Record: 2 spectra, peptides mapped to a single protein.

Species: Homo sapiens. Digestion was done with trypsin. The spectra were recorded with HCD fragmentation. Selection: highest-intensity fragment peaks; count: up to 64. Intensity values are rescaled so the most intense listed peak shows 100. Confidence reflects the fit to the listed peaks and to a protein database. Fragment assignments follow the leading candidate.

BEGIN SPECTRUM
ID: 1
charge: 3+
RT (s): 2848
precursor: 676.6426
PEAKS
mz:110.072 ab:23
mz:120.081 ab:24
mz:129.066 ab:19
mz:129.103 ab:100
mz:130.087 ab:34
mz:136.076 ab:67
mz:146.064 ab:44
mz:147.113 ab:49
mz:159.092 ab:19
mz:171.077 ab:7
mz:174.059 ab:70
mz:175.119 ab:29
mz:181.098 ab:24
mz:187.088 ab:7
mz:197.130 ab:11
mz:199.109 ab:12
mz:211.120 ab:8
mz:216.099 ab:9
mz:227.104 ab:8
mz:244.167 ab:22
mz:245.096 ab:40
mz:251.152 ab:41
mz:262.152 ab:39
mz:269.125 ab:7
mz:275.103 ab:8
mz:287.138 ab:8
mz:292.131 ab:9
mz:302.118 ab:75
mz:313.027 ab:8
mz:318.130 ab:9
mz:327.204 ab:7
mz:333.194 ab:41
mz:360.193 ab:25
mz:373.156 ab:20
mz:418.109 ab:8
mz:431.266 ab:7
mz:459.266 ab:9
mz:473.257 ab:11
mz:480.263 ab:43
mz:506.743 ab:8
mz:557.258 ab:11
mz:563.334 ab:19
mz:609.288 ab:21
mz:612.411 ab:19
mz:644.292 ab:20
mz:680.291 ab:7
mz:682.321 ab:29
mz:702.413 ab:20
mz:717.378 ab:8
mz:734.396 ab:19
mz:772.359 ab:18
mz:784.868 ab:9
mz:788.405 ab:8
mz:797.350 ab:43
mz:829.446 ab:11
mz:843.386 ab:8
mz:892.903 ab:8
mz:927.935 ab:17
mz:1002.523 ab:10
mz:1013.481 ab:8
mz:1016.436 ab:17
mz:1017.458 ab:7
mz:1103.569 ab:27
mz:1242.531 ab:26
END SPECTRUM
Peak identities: 147.113 y1, 333.194 y2, 480.263 y3, 682.321 y5, 797.350 y6, 506.743 y8++, 1242.531 y10, 784.868 y13++, 927.935 y17++, 174.059 b1, 245.096 b2, 302.118 b3, 373.156 b4, 1016.436 b10, 129.103 y1-H2O, 130.087 y1-NH3, 146.064 a1, 129.066 AG internal, 181.098 PT-H2O internal, 199.109 PT internal, 216.099 GAS internal, 287.138 AGAS internal, 327.204 PTK internal, 557.258 PTKDD internal, 644.292 PTKDDS internal, 120.081 imm F, 159.092 imm W
Peptide: (+42.01)-MAGASPTKDDSKDSDFWK (0.99)

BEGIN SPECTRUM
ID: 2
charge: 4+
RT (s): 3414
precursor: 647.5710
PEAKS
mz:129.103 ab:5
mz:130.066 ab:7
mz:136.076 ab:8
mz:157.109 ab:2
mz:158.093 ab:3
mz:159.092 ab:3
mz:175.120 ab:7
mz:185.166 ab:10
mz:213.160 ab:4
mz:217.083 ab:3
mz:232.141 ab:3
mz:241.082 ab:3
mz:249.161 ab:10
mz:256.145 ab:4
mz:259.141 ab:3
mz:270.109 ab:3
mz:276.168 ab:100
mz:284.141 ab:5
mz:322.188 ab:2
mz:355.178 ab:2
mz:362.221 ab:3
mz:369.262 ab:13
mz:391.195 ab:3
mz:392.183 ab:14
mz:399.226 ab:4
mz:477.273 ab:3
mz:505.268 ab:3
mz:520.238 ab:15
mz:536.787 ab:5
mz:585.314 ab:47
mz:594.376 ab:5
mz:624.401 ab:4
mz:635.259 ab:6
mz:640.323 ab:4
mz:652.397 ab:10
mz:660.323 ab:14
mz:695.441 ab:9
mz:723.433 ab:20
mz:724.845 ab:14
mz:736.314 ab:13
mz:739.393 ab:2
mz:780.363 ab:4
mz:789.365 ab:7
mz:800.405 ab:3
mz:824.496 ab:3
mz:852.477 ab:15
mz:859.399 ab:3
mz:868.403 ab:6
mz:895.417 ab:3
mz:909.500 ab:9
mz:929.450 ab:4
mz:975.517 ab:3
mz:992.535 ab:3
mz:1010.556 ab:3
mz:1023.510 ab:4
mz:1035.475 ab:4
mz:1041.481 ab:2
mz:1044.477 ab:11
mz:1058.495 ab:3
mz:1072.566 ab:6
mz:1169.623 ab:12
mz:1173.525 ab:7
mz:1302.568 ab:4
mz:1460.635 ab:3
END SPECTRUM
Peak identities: 175.120 y1, 276.168 y2, 391.195 y3, 520.238 y4, 736.314 y6, 1035.475 y8, 660.323 y11++, 724.845 y12++, 789.365 y13++, 868.403 y15++, 213.160 b2, 369.262 b3, 652.397 b5, 723.433 b6, 362.221 b6++, 852.477 b7, 909.500 b8, 157.109 y1-H2O, 158.093 y1-NH3, 259.141 y2-NH3, 780.363 y13-H2O++, 859.399 y15-H2O++, 992.535 b9-H2O, 185.166 a2, 624.401 a5, 695.441 a6, 217.083 TD internal, 256.145 PW-CO internal, 284.141 PW internal, 355.178 PWA internal, 159.092 imm W
Peptide: IVRPWAEGTEEGARWLTDEDTR (0.99)

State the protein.
Protein OS-9 (OS9, Q13438).

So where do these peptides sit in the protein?
MAGASPTKDDSKDSDFWK (296-313), IVRPWAEGTEEGARWLTDEDTR (595-616).

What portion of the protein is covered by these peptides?
40/667 residues (6%).